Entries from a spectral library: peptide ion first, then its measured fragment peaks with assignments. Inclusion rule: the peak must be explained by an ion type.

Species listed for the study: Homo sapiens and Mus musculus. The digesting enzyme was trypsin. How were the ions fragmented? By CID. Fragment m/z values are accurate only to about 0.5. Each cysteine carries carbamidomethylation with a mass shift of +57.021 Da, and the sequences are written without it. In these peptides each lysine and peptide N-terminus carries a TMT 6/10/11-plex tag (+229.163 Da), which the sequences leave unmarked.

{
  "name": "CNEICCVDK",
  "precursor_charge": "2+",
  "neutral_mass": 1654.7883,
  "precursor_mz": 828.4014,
  "ions": {"1280.31": [100, "b8"], "376.11": [85, "y1"], "1281.33": [43, "b8 M+1"], "491.22": [29, "y2"], "746.29": [21, "b4"], "633.10": [18, "b3"], "910.17": [17, "y5"], "377.04": [16, "y1 M+1"], "605.21": [14, "a3"], "1023.50": [12, "y6"]}
}
Chance of being right: 99%